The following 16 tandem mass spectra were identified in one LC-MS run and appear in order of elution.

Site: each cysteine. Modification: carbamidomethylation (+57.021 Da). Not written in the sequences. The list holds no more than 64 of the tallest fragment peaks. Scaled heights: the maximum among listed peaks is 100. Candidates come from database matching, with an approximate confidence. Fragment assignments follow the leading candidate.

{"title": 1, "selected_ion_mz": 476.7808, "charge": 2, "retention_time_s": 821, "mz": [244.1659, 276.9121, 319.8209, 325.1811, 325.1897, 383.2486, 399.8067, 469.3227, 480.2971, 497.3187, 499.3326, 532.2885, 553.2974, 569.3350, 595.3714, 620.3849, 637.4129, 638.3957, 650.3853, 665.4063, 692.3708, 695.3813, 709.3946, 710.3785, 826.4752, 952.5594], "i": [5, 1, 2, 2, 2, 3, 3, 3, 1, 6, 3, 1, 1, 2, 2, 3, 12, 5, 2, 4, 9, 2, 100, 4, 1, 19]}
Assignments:
244.1659 y_2
469.3227 a_4
480.2971 b_4-NH3
497.3187 b_4
569.3350 y_5
650.3853 y_6-H2O
692.3708 b_6-NH3
709.3946 b_6
952.5594 prec
Match: RQVLPDPK (strong, 85%)
Explained intensity: 74%
Backbone bonds with an ion: 3 of 7
Measured neutral mass: 951.547 Da

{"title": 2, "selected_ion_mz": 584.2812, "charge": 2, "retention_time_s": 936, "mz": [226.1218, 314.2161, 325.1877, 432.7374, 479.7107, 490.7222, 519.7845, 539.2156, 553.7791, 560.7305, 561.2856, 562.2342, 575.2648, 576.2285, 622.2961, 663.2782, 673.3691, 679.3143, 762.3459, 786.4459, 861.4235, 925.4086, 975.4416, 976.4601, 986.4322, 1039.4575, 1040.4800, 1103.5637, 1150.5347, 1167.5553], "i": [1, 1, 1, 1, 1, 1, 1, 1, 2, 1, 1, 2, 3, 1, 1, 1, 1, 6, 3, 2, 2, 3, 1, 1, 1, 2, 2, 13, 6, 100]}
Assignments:
226.1218 b_2-NH3
314.2161 a_3
325.1877 b_3-NH3
622.2961 y_5
679.3143 y_6
861.4235 y_8-CH4SO
925.4086 y_8
975.4416 b_9-H2O
1039.4575 y_9
1167.5553 prec
Match: KNVM(+15.99)GGFNER (strong, 90%)
Explained intensity: 72%
Backbone bonds with an ion: 4 of 9
Measured neutral mass: 1166.548 Da

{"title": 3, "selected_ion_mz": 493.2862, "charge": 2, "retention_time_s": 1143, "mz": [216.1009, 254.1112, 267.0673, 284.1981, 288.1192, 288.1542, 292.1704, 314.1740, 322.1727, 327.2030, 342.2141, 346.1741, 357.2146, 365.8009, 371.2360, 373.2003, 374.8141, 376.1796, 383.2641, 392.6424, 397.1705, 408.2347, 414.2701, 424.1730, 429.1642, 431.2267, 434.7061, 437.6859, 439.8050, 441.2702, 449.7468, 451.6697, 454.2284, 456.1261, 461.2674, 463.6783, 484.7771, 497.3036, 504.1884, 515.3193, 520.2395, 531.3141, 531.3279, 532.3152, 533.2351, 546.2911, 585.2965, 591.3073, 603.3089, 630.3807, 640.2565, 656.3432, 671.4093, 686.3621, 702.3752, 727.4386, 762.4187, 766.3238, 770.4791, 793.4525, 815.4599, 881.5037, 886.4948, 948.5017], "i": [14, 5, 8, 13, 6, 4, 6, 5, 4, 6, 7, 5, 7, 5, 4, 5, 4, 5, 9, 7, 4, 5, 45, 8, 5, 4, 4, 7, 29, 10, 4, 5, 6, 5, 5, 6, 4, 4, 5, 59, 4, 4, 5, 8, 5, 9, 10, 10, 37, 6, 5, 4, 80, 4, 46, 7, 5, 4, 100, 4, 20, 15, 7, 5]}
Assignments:
284.1981 b_3
383.2641 b_4
408.2347 y_9++
431.2267 y_5-H2O
484.7771 prec-NH3++
546.2911 y_6
585.2965 y_7-H2O
603.3089 y_7
702.3752 y_8
815.4599 y_9
886.4948 y_10
Match: VALVGPTGSGK (very strong, 99%)
Explained intensity: 22%
Backbone bonds with an ion: 5 of 10
Measured neutral mass: 984.558 Da

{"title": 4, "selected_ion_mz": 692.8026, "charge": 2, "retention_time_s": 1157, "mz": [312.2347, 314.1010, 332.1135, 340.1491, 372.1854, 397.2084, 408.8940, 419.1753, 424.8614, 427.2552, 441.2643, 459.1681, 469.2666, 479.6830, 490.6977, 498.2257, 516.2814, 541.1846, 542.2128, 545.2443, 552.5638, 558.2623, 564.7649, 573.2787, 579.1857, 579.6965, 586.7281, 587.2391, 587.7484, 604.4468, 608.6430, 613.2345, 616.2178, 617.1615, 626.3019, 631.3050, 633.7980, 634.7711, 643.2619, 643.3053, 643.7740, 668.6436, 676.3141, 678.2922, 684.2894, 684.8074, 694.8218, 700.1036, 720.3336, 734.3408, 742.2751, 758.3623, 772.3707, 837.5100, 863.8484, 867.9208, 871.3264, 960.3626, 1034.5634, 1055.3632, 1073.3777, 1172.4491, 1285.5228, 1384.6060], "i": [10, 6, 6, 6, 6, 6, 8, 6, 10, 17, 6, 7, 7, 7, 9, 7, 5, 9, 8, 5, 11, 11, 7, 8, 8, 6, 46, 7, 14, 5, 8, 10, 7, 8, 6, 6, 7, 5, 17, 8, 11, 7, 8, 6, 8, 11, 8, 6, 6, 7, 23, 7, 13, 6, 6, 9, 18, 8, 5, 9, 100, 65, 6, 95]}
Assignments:
427.2552 b_4
479.6830 y_7++
586.7281 y_9++
613.2345 y_4
634.7711 y_10-NH3++
643.2619 y_10++
684.2894 prec-NH3++
742.2751 y_5
772.3707 b_7
871.3264 y_6
1055.3632 y_8-H2O
1073.3777 y_8
1172.4491 y_9
1285.5228 y_10
1384.6060 prec
Match: VIVDSEEDCYR (very strong, 99%)
Explained intensity: 54%
Backbone bonds with an ion: 7 of 10
Measured neutral mass: 1383.591 Da

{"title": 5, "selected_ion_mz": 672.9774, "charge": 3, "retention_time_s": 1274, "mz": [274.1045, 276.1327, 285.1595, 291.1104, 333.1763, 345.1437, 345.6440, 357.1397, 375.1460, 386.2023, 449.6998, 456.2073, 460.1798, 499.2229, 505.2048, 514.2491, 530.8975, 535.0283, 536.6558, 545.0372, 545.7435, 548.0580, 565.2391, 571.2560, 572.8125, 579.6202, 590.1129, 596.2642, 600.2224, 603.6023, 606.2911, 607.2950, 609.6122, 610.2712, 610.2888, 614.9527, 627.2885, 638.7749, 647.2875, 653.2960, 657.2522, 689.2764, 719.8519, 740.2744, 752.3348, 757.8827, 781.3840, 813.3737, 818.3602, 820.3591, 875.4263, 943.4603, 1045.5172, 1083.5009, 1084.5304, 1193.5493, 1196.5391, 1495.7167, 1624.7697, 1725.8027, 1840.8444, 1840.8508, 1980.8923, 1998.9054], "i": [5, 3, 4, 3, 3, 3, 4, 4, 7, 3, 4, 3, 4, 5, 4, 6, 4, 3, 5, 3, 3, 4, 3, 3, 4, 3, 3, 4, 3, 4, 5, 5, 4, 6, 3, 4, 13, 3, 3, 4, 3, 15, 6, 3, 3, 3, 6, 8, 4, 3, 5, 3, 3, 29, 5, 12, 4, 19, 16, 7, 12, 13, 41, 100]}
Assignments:
274.1045 b_3
285.1595 VQG internal
333.1763 y_3
345.1437 TEGG internal
357.1397 b_4-H2O
375.1460 b_4
386.2023 VQGT internal
514.2491 y_9-NH3++
600.2224 b_7-H2O
606.2911 y_11-H2O++
610.2888 y_5
689.2764 b_8
719.8519 y_14-H2O++
813.3737 y_16-NH3++
943.4603 y_8
1083.5009 y_10-H2O
1495.7167 y_15-H2O
1624.7697 y_16-H2O
1725.8027 y_17-H2O
1840.8444 y_18-H2O
Match: TGDTEGGAVQGTYGLNYGEK (strong, 90%)
Explained intensity: 33%
Backbone bonds with an ion: 6 of 19
Measured neutral mass: 2015.910 Da

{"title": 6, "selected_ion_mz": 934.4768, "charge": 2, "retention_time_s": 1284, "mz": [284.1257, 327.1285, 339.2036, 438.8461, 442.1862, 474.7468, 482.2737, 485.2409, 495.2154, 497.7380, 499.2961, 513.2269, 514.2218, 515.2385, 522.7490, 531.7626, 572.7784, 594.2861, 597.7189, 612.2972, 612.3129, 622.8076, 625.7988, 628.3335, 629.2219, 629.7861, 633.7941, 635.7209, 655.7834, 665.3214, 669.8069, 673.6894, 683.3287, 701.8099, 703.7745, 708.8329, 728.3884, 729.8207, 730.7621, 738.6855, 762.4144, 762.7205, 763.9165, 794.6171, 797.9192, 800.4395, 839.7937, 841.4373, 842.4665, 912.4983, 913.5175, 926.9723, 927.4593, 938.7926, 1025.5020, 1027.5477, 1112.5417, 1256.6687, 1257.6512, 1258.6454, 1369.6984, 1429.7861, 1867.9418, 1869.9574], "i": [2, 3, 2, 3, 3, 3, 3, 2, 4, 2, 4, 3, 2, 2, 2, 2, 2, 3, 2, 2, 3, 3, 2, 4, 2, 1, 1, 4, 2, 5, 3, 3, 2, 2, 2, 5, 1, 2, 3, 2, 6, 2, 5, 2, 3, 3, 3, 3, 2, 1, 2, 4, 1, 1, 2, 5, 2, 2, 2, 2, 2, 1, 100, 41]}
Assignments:
327.1285 b_4-H2O
442.1862 b_5
482.2737 y_4-NH3
495.2154 b_6-H2O
499.2961 y_4
513.2269 b_6
594.2861 b_7-H2O
612.2972 b_7
628.3335 y_5
665.3214 b_8-H2O
683.3287 b_8
762.4144 y_15++
797.9192 y_16++
841.4373 y_17++
1027.5477 y_9
1112.5417 b_13
1256.6687 y_12
1867.9418 prec
Match: GESAPAVATGDGVKEPLNR (very strong, 99%)
Explained intensity: 53%
Backbone bonds with an ion: 11 of 18
Measured neutral mass: 1866.939 Da

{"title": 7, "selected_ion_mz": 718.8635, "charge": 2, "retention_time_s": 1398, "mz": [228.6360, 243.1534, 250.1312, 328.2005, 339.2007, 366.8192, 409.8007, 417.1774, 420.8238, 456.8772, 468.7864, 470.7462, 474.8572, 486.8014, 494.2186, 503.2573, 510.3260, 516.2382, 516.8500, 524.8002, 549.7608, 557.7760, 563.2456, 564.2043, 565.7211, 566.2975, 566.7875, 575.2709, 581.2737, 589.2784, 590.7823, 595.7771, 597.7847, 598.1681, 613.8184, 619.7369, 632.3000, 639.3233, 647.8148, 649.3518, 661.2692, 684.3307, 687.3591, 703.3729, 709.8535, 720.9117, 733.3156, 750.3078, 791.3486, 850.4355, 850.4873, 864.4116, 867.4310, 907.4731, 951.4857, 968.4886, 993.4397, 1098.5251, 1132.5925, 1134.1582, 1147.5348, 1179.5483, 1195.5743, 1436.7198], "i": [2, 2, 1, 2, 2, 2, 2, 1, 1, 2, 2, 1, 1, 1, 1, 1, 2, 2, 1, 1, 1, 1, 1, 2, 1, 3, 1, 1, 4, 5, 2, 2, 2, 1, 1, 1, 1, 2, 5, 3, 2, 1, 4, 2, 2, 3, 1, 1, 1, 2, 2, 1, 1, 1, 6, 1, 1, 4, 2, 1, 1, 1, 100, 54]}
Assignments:
339.2007 b_4
549.7608 y_10++
589.2784 y_11-H2O++
639.3233 y_12-NH3++
647.8148 y_12++
703.3729 y_7
709.8535 prec-H2O++
850.4355 y_8
951.4857 y_9
1098.5251 y_10
1195.5743 y_11
1436.7198 prec
Match: AAVPM(+15.99)TFDAAGKNK (strong, 90%)
Explained intensity: 69%
Backbone bonds with an ion: 6 of 13
Measured neutral mass: 1435.712 Da

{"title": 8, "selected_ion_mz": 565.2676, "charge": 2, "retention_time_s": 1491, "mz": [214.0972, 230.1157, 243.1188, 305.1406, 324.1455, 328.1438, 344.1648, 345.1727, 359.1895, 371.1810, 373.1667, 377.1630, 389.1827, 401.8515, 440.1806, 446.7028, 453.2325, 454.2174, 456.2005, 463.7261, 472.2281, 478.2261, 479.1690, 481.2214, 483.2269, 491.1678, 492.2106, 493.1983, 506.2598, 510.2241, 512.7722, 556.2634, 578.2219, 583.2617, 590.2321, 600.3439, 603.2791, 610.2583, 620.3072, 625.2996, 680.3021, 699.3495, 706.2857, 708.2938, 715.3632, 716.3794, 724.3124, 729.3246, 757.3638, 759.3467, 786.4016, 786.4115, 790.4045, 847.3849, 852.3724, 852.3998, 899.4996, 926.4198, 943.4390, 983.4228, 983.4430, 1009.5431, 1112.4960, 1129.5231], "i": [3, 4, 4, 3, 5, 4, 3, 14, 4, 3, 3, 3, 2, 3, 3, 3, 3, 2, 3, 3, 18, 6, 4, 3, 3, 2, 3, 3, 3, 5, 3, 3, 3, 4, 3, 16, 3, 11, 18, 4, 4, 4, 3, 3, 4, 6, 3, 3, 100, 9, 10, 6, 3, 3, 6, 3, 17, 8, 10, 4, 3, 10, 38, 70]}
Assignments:
345.1727 a_2
373.1667 b_2
389.1827 y_3-NH3
472.2281 y_7++
492.2106 b_7++
510.2241 b_3
556.2634 prec-H2O++
603.2791 y_5-NH3
620.3072 y_5
724.3124 b_5
757.3638 y_6
852.3724 b_6
926.4198 y_7-NH3
943.4390 y_7
983.4228 b_7
1129.5231 prec
Match: WWHDVQMK (very strong, 99%)
Explained intensity: 52%
Backbone bonds with an ion: 6 of 7
Measured neutral mass: 1128.521 Da

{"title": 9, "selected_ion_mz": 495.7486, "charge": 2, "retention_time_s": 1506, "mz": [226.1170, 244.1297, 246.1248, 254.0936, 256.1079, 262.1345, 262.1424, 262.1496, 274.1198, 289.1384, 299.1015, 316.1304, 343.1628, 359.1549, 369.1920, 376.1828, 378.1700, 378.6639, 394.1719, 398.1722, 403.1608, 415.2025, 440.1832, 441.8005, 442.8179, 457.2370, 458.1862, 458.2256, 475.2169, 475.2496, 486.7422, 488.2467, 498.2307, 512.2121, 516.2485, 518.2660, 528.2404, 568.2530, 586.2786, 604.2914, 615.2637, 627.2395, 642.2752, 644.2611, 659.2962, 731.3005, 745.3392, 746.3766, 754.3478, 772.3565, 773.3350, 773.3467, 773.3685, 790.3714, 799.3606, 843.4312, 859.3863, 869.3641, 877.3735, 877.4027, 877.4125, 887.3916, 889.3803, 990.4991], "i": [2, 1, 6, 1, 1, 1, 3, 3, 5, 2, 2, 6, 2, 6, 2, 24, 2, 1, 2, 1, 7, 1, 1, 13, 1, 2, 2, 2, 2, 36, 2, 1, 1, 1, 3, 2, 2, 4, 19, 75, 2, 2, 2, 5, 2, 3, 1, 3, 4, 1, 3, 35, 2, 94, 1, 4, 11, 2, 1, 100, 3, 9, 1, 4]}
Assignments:
244.1297 y_2-H2O
246.1248 SW-CO internal
256.1079 SW-H2O internal
262.1424 y_2
274.1198 SW internal
316.1304 WE internal
343.1628 EVN internal
359.1549 y_3-NH3
369.1920 b_3-H2O
376.1828 y_3
403.1608 SWE internal
457.2370 y_4-H2O
458.1862 EVND internal
458.2256 y_4-NH3
475.2496 y_4
486.7422 prec-H2O++
488.2467 a_4
498.2307 b_4-H2O
516.2485 b_4
586.2786 y_5-H2O
604.2914 y_5
772.3565 y_6-H2O
773.3467 y_6-NH3
790.3714 y_6
859.3863 y_7-H2O
877.4027 y_7
Match: LSWEVNDK (very strong, 99%)
Explained intensity: 81%
Backbone bonds with an ion: 6 of 7
Measured neutral mass: 989.483 Da

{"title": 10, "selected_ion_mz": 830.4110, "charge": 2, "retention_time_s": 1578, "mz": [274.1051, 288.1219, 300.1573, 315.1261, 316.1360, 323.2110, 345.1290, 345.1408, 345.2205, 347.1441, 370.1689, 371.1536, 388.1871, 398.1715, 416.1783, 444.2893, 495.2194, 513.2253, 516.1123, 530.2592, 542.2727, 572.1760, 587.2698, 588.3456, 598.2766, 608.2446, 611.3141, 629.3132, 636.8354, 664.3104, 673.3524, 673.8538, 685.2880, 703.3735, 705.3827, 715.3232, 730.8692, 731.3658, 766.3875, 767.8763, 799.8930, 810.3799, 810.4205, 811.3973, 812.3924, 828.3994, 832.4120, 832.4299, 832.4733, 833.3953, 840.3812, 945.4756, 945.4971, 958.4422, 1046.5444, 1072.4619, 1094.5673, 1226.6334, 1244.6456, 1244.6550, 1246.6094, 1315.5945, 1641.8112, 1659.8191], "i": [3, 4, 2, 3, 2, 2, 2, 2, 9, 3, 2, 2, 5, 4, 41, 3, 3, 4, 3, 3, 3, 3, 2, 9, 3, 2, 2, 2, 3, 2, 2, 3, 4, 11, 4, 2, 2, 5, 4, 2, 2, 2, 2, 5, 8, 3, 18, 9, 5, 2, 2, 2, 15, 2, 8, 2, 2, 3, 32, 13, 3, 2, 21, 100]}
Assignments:
315.1261 b_4
345.2205 y_3
398.1715 b_5-H2O
416.1783 b_5
444.2893 y_4
495.2194 b_6-H2O
513.2253 b_6
588.3456 y_6
673.3524 y_13++
673.8538 y_13++ isotope
703.3735 y_7
715.3232 b_8
730.8692 y_14++
766.3875 y_15++
828.3994 b_9
832.4120 y_8
945.4971 y_9
1046.5444 y_10
1072.4619 b_11
1226.6334 y_12-H2O
1244.6456 y_12
1315.5945 b_14
1659.8191 prec
Match: GAADTPTTLEDGSVAVR (very strong, 99%)
Explained intensity: 65%
Backbone bonds with an ion: 12 of 16
Measured neutral mass: 1658.807 Da

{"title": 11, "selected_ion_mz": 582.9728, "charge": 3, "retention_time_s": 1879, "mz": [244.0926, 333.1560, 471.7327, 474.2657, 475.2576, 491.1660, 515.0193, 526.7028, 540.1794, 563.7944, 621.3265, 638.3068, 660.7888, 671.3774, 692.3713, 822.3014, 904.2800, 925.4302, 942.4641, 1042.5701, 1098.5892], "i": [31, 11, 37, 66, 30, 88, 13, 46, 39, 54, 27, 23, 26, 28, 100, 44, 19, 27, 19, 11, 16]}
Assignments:
244.0926 DQ internal
471.7327 b_8++
474.2657 y_5
563.7944 b_10++
621.3265 y_6
692.3713 y_7
925.4302 b_8-NH3
942.4641 b_8
Match: SRVDQLNEIAFAAGQK (strong, 90%)
Explained intensity: 48%
Backbone bonds with an ion: 4 of 15
Measured neutral mass: 1745.897 Da

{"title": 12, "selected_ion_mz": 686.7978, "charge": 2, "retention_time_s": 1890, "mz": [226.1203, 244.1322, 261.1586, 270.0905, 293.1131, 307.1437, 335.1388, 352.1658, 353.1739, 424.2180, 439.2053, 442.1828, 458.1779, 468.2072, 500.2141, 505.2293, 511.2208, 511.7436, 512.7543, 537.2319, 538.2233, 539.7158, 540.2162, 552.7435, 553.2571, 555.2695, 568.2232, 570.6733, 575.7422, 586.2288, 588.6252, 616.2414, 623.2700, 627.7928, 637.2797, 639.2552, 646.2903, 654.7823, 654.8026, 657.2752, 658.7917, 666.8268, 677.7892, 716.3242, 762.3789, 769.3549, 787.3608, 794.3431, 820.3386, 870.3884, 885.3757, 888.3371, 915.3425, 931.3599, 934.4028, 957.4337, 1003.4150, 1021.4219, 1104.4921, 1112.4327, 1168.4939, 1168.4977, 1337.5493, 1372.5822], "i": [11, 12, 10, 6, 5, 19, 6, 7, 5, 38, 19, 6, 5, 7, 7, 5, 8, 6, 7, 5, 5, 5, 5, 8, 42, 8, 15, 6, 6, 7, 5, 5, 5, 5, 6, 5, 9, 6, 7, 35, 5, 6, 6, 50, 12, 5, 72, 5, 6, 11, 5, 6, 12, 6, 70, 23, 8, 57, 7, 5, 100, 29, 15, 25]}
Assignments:
244.1322 y_2-NH3
261.1586 y_2
293.1131 YE internal
352.1658 b_3
424.2180 y_3
439.2053 b_4
511.2208 y_8++
553.2571 y_4
568.2232 b_5-H2O
575.7422 y_9-H2O++
586.2288 b_5
639.2552 b_6-H2O
654.8026 prec-CH4SO++
657.2752 b_6
677.7892 prec-H2O++
716.3242 y_5
769.3549 y_6-H2O
787.3608 y_6
820.3386 b_7
885.3757 b_8-CH4SO
931.3599 b_8-H2O
934.4028 y_7
957.4337 y_8-CH4SO
1003.4150 y_8-H2O
1021.4219 y_8
1104.4921 y_9-CH4SO
1112.4327 b_9
1168.4977 y_9
1372.5822 prec
Match: GFFSM(+15.99)AYEYNK (very strong, 99%)
Explained intensity: 63%
Backbone bonds with an ion: 8 of 10
Measured neutral mass: 1371.581 Da

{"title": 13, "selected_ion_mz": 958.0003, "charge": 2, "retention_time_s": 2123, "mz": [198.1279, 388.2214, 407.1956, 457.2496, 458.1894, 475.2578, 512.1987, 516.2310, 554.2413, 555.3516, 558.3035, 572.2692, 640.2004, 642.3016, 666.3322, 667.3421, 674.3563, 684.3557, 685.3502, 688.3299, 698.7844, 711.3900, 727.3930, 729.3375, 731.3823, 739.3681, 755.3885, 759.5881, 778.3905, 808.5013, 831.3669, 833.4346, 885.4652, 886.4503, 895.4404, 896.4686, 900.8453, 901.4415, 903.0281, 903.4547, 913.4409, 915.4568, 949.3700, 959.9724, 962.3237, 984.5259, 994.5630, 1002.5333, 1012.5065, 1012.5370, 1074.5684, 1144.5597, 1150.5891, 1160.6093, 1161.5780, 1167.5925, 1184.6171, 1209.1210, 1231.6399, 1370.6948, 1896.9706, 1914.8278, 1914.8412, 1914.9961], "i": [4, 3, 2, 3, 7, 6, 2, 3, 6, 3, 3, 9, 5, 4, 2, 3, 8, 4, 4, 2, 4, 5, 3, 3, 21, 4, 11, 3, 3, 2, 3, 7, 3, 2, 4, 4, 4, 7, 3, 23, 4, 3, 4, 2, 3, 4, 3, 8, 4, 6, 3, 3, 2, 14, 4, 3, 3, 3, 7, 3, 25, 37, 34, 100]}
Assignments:
457.2496 y_4-H2O
458.1894 IDND internal
475.2578 y_4
554.2413 b_5-NH3
667.3421 b_6-NH3
674.3563 y_6
684.3557 b_6
731.3823 y_7
755.3885 b_7
778.3905 y_16-H2O++
885.4652 y_9-H2O
886.4503 y_9-NH3
895.4404 b_9-H2O
901.4415 y_18++
903.4547 y_9
984.5259 y_10-H2O
1002.5333 y_10
1012.5370 b_10
1160.6093 y_12
1167.5925 b_12-NH3
1184.6171 b_12
1231.6399 y_13
1914.9961 prec
Match: LIDNDLASAVATGQASVNR (strong, 90%)
Explained intensity: 53%
Backbone bonds with an ion: 8 of 18
Measured neutral mass: 1913.986 Da

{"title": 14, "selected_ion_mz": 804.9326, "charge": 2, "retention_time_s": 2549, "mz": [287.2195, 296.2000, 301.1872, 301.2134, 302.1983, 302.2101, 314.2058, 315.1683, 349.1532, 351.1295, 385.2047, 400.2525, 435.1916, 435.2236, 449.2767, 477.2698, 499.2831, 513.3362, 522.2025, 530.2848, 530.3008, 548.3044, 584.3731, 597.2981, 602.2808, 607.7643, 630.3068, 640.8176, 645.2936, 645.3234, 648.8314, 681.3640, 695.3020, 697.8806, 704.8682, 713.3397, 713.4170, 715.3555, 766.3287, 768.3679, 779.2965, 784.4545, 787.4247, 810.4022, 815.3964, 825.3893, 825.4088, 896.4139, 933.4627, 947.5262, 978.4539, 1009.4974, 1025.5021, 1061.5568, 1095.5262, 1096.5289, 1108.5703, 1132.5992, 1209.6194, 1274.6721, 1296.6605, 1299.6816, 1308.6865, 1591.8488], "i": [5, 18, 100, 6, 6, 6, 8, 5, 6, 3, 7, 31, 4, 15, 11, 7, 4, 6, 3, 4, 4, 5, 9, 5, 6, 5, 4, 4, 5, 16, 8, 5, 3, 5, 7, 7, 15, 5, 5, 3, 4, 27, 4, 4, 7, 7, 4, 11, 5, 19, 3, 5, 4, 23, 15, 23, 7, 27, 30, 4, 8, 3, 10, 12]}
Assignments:
296.2000 b_3-H2O
301.1872 y_3
314.2058 b_3
385.2047 AEAL internal
400.2525 y_4
435.2236 SLYA internal
449.2767 a_4
477.2698 b_4
513.3362 y_5
530.3008 b_5-H2O
548.3044 b_5
584.3731 y_6
645.3234 b_6-NH3
704.8682 y_13++
713.4170 y_7
784.4545 y_8
825.4088 b_7
947.5262 y_9
1025.5021 b_9
1061.5568 y_10
1096.5289 b_10
1132.5992 y_11
1209.6194 b_11
1308.6865 b_12
Match: ISLYANYAEALVPGK (very strong, 99%)
Explained intensity: 66%
Backbone bonds with an ion: 11 of 14
Measured neutral mass: 1607.851 Da

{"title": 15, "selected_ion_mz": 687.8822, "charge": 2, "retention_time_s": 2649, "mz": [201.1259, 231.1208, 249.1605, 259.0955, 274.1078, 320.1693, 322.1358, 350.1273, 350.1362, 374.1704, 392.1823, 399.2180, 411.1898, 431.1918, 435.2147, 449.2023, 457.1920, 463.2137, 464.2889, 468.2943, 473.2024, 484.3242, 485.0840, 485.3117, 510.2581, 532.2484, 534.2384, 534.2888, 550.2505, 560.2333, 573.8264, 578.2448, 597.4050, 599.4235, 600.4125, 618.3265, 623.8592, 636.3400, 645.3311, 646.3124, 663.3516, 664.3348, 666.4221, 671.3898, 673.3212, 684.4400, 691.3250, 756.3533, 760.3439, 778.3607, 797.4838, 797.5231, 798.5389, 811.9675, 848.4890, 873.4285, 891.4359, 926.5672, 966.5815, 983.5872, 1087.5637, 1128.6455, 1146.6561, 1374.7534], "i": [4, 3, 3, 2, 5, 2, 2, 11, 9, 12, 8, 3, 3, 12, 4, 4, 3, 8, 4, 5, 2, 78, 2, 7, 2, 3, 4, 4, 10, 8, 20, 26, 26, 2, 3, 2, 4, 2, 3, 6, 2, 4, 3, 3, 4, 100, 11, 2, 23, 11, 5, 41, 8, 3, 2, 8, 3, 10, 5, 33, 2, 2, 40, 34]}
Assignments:
201.1259 a_2
350.1362 YGE internal
374.1704 b_3-H2O
392.1823 b_3
431.1918 b_4-H2O
449.2023 b_4
484.3242 y_4
550.2505 a_5
560.2333 b_5-H2O
573.8264 y_10++
578.2448 b_5
597.4050 y_5
666.4221 y_6-H2O
673.3212 b_6-H2O
684.4400 y_6
691.3250 b_6
760.3439 b_7-H2O
778.3607 b_7
797.5231 y_7
873.4285 b_8-H2O
891.4359 b_8
926.5672 y_8
983.5872 y_9
1087.5637 b_10
1128.6455 y_10-H2O
1146.6561 y_10
1374.7534 prec
Match: EVYGELSIPVLR (very strong, 99%)
Explained intensity: 79%
Backbone bonds with an ion: 8 of 11
Measured neutral mass: 1373.750 Da

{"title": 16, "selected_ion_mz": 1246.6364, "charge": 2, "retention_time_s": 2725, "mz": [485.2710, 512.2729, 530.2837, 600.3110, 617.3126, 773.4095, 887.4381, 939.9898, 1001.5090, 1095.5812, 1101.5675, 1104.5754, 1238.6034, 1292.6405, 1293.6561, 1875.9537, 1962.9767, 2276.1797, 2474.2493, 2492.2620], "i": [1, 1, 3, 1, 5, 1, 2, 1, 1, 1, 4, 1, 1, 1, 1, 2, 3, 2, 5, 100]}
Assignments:
512.2729 b_5-H2O
530.2837 b_5
617.3126 b_6
887.4381 y_8
1101.5675 y_10
1292.6405 b_12
1875.9537 y_17
1962.9767 y_18
2276.1797 y_21
2492.2620 prec
Match: TDSLLSPYTSNIVTLDANNNIAR (strong, 90%)
Explained intensity: 89%
Backbone bonds with an ion: 6 of 22
Measured neutral mass: 2491.258 Da

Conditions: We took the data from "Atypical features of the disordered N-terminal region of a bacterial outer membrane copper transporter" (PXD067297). The sample was sourced from Caulobacter vibrioides NA1000. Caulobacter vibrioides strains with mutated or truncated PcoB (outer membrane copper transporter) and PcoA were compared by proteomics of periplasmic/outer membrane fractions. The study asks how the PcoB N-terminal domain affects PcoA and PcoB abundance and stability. Recorded for this sample: strain: NA1000; medium: PYE. Enzymatic digestion was performed using trypsin. Measured on timsTOF Pro.